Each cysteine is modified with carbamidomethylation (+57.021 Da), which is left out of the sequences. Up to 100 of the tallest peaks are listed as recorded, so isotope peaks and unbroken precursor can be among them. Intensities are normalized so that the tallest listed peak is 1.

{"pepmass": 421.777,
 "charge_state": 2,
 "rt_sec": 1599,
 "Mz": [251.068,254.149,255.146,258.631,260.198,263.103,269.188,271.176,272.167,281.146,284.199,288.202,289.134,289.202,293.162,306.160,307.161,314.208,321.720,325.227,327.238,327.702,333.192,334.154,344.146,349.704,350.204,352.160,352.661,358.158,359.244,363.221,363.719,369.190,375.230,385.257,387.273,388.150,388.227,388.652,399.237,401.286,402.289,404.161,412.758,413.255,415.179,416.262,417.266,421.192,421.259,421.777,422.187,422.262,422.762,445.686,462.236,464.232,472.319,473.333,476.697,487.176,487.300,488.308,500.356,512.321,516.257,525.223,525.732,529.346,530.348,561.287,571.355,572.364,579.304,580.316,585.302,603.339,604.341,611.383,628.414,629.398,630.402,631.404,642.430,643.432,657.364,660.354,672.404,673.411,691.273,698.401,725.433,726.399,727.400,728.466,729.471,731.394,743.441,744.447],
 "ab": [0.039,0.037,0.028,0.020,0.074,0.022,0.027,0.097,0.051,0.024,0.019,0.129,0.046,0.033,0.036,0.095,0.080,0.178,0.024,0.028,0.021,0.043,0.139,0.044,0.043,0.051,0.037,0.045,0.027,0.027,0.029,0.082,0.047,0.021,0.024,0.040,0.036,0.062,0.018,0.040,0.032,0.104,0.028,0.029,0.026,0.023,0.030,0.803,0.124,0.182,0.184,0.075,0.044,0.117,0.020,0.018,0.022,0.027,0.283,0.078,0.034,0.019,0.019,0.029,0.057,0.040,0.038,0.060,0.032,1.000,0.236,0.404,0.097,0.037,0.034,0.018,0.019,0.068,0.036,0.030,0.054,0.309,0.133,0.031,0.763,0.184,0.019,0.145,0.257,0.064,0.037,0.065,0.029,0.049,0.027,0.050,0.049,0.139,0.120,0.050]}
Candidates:
1) SLILGAIR (prob. 0.99)
Modifications: none
Formula: C38H71N11O10
Calculated mass: 841.5385 Da
Share of listed intensity explained: 41%
Cleavages seen: 5 of 7
Observed mass: 841.539 Da
Residues the ladder does not order: S1-L2, I7-R8
Peak assignments:
- 271.176: y2-NH3
- 288.202: y2
- 314.208: b3
- 321.720: y6 2+
- 359.244: y3
- 399.237: y4-NH3
- 416.262: y4
- 417.266: y4 isotope
- 421.777: precursor 2+
- 512.321: y5-NH3
- 529.346: y5
- 530.348: y5 isotope
- 642.430: y6
- 643.432: y6 isotope
Probably mixed in: IAVPMWK/2 at m/z 422.74, with b3 284.199, y2 333.192, y3 464.232, y4 561.287, y5 660.354, y6 731.394

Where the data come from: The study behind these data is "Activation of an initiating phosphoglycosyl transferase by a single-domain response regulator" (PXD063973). Material from Myxococcus xanthus DK 1622 was analysed. The sample: strain: DK1622 background; material: cells. Proteins were subjected to digestion with trypsin. Spectra from Orbitrap Exploris 480, fragmentation method HCD.